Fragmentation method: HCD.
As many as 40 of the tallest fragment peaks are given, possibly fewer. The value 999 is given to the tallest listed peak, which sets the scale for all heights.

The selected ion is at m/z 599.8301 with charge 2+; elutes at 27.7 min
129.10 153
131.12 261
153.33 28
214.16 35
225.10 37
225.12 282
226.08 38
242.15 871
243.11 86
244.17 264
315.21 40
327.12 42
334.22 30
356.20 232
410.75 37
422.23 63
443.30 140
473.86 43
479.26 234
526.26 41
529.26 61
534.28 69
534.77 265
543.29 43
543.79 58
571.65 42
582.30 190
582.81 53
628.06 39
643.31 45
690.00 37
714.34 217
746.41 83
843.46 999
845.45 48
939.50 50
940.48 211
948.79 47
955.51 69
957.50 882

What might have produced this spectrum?
IQNPSTDKAPK
Reliability: secure

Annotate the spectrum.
{"y1-H2O": 129.10, "a2": 214.16, "b2-NH3": 225.12, "b2": 242.15, "QN internal": 243.11, "y2": 244.17, "y3": 315.21, "b3": 356.20, "y8++": 422.23, "y4": 443.30, "y9++": 479.26, "PSTDK internal": 529.26, "y10-H2O++": 534.28, "y10-NH3++": 534.77, "y10++": 543.29, "y10++ iso1": 543.79, "y7": 746.41, "y8": 843.46, "y9-H2O": 939.50, "y9-NH3": 940.48, "b9": 955.51, "y9": 957.50}

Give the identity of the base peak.
The peak at m/z 843.46 belongs to y8, i.e. the last 8 residues (PSTDKAPK), charge 1+.

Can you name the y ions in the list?
y2, y3, y4, y7, y8, y9 and y10.

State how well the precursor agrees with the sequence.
+8.6 ppm, based on a calculated m/z of 599.8250.

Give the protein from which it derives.
Myosin light chain kinase 2, skeletal/cardiac muscle (MYLK2, Q9H1R3), residues 12 to 22.